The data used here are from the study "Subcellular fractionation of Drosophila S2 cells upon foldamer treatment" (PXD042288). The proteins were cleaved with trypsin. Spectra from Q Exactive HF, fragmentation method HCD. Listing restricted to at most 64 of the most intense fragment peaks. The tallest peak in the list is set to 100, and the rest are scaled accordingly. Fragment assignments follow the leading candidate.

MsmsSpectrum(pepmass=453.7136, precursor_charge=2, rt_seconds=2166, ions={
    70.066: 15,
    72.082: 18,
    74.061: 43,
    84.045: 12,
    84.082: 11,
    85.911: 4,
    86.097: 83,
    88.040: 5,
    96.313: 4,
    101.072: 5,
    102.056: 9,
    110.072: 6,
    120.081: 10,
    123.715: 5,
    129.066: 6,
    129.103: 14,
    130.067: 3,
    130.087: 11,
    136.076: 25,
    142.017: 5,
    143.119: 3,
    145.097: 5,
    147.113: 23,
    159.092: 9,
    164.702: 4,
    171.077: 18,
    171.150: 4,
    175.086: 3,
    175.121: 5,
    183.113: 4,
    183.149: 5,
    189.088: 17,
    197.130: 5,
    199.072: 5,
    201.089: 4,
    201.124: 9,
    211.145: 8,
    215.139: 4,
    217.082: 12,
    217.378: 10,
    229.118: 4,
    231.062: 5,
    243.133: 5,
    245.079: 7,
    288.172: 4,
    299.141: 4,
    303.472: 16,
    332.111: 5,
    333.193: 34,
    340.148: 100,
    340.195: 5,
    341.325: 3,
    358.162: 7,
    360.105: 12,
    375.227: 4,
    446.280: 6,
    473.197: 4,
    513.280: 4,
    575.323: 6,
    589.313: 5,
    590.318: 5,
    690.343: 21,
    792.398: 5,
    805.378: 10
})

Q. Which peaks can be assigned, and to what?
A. 147.113 -> y_1; 333.193 -> y_2; 446.280 -> y_3; 575.323 -> y_4; 690.343 -> y_5; 805.378 -> y_6; 217.082 -> b_2; 332.111 -> b_3; 129.103 -> y_1-H2O; 130.087 -> y_1-NH3; 199.072 -> b_2-H2O; 74.061 -> a_1; 189.088 -> a_2; 358.162 -> int DEI; 360.105 -> int DDE; 84.045 -> immonium E-H2O; 84.082 -> immonium K-NH3; 86.097 -> immonium L/I; 88.040 -> immonium D; 102.056 -> immonium E; 159.092 -> immonium W

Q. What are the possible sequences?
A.
- TDDEIWK 0.99

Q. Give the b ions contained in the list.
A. b2 and b3.

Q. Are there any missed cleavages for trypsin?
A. The peptide contains none.

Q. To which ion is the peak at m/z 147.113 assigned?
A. The ion y_1 accounts for m/z 147.113: the last residue (K), charge 1+.